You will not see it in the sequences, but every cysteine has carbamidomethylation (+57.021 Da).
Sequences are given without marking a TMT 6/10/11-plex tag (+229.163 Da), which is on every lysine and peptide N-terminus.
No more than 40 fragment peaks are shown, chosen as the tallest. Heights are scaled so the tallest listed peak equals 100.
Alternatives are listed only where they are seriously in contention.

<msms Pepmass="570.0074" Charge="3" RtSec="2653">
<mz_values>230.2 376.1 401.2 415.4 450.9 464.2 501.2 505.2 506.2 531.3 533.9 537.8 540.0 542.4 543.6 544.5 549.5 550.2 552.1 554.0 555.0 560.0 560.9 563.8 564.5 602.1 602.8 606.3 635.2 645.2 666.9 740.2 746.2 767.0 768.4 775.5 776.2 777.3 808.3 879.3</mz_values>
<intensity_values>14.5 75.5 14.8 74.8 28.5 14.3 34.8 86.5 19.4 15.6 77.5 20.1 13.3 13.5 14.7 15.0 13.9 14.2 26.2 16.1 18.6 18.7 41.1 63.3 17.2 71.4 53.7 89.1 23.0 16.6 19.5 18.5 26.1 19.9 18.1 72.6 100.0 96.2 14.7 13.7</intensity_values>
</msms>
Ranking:
#1 KLEATSDEK	0.99
Modifications: only the fixed ones; Elemental formula: C66[13C]12H133N14[15N]3O24; Calculated monoisotopic mass: 1707.0023 Da; Cleavages seen: 5 of 8; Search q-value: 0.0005; Neutral mass: 1707.000 Da; Order not shown by the fragments: K1-E3, S6-D7
Assigned peaks: 376.1 [y1], 415.4 [b3 2+], 450.9 [b4 2+], 501.2 [b5 2+], 505.2 [y2], 506.2 [y2 M+1], 602.1 [b7 2+], 666.9 [b8 2+], 808.3 [y5], 879.3 [y6]

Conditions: The study's record names Homo sapiens and Mus musculus. Experimental condition: material: hippocampus; tmt channels: Ubqln2 knockout and wild type littermates mixed; method: TMT10-plex SPS-MS3, Orbitrap Fusion; fraction: 6. The protease here was trypsin. Fragmentation by CID. Fragment tolerance: 0.5 m/z.